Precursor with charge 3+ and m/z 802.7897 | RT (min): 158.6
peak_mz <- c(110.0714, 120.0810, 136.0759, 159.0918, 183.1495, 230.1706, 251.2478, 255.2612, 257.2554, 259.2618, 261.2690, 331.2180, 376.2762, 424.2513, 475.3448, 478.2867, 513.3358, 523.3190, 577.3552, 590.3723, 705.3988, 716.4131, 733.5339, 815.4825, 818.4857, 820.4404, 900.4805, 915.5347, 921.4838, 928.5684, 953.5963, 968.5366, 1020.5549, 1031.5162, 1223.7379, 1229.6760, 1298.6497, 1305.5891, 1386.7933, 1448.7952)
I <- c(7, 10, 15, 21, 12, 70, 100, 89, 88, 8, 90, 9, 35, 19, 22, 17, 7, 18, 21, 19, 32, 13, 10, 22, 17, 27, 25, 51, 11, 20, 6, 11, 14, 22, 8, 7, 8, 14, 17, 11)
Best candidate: (+229.16)-TFVQDTVYDEFVK(+229.16)K(+229.16)
Conf.: confident, 99%
Also possible: none found
Modifications: a TMT 6/10/11-plex tag on the N-terminus, a TMT 6/10/11-plex tag on K13 and a TMT 6/10/11-plex tag on K14 | Molecular formula: C104[13C]12H179N20[15N]3O31 | Precursor error: +0.9 ppm | From protein: Omega-crystallin (MGAL_10B070892, A0A8B6GTS1) | Observed mass: 2405.347 Da | Order not shown by the fragments: Q4-D5, E10-V12
Annotated peaks:
tag ion 230.1706
y1 376.2762
b5 820.4404
b3 577.3552
y7 1386.7933
b2 478.2867
imm(Y) 136.0759
b7 1020.5549
b6 921.4838
imm(F) 120.0810
y2 733.5339
b1 331.2180
b9 1298.6497
y6 1223.7379
Further peaks fit a co-eluting peptide: (+229.16)-GHVYDVMC(+57.02)NWPIDDVK(+229.16)/3 at m/z 802.74, with b2 424.2513, y2 475.3448, b3 523.3190, y3 590.3723, y4 705.3988, y5 818.4857, b6 900.4805, y6 915.5347, b7 1031.5162, b9 1305.5891

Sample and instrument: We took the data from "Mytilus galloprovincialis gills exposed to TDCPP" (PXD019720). organism=Mytilus galloprovincialis. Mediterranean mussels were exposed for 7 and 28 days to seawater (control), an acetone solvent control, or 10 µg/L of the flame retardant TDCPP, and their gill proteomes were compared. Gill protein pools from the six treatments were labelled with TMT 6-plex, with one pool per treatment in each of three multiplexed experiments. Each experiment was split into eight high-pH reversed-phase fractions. The sample: run type: fraction series; material: gills; mixed conditions: control, solvent control (acetone) and TDCPP 10 µg/L at 7 and 28 days; extract: high pH reversed-phase peptide fraction; fraction: fraction 5. Digestion enzyme: trypsin. The instrument in this experiment was LTQ Orbitrap Elite.